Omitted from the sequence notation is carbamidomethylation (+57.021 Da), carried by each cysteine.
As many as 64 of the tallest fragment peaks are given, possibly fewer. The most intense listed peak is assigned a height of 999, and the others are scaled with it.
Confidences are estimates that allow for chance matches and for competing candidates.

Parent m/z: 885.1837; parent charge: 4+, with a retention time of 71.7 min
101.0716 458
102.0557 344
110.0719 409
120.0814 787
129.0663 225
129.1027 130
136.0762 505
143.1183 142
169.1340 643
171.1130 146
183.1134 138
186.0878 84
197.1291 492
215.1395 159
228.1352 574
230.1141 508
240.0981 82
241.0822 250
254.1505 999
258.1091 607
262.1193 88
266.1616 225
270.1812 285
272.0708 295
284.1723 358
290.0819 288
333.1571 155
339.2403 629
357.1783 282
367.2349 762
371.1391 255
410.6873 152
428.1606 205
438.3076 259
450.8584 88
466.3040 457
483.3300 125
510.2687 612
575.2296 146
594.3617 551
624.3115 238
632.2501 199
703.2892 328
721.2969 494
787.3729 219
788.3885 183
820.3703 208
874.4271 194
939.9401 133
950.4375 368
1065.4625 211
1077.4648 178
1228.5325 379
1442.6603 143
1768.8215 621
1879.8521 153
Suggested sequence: ECVGFGAVQEVPVGLVQPASATLYDYYNPEHK
Confidence: fairly confident
Chemical formula: C160H237N39O50S
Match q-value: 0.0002
Protein: C4a anaphylatoxin (LOC100059239, A0A9L0R7H5)
Protein positions: 1534-1565
Taxon: Equus caballus
Residues whose order the peaks leave open: E1-C2, V3-A7, Q9-E10, V11-Q17, P18-A21, T22-L23, P29-E30, H31-K32
Annotation: 101.0716 is immonium Q, 102.0557 is a1, 110.0719 is immonium H, 120.0814 is immonium F, 129.0663 is int GA, 129.1027 is y1-H2O, 136.0762 is immonium Y, 143.1183 is int AV-CO, 169.1340 is int VP-CO, 171.1130 is int AV, 197.1291 is int VP, 215.1395 is int TL, 228.1352 is int VQ, 230.1141 is int ASA, 240.0981 is int QE-H2O, 254.1505 is int PVG, 258.1091 is int QE, 262.1193 is int GFG, 266.1616 is y2-H2O, 270.1812 is int VGL, 272.0708 is b2-H2O, 284.1723 is y2, 290.0819 is b2, 333.1571 is int GFGA, 357.1783 is int VQE, 367.2349 is int PVGL, 371.1391 is b3-H2O, 428.1606 is b4-H2O, 466.3040 is int PVGLV, 510.2687 is y4, 575.2296 is b5-H2O, 594.3617 is int PVGLVQ, 624.3115 is y5, 632.2501 is b6-H2O, 703.2892 is b7-H2O, 721.2969 is b7, 787.3729 is y6, 820.3703 is b8, 939.9401 is y16-H2O^2+, 950.4375 is y7, 1065.4625 is y8, 1077.4648 is b10, 1228.5325 is y9, 1442.6603 is y11, 1768.8215 is y15, 1879.8521 is y16-NH3

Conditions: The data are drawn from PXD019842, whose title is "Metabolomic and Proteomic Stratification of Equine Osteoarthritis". The origin of the sample is Equus caballus. Conditions of this sample: material: synovial fluid; extract: ProteoMiner depleted. Proteolytic enzyme: trypsin. Instrument for these spectra: Q Exactive.